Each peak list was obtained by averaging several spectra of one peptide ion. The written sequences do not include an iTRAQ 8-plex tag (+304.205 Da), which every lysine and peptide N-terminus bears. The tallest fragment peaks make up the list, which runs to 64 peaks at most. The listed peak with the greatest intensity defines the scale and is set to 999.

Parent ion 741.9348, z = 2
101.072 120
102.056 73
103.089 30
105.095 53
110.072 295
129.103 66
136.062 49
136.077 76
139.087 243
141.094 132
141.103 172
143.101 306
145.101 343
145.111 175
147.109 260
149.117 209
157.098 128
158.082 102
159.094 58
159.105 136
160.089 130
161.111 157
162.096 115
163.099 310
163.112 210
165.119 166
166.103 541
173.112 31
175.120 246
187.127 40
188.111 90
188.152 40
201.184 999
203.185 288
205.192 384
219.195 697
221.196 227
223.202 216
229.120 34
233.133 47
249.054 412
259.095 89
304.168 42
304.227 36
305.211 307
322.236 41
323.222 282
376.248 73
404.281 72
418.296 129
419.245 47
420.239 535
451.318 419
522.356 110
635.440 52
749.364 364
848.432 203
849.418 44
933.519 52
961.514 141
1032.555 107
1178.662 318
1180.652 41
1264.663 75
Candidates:
1) DVDDVLAK, probability 98%
Mods: only the fixed ones
Chemical formula: C51[13C]14H111N15[15N]2O21
Theoretical neutral mass: 1481.8551 Da
Order taken from the database: V2-D4
Interpreted peaks:
305.21 → whole tag
420.24 → b1
451.32 → y1
522.36 → y2
635.44 → y3
749.36 → b4
848.43 → b5
933.52 → a6
961.51 → b6
1032.56 → b7

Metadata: Taxonomy: Escherichia coli. The experiment used HCD for fragmentation.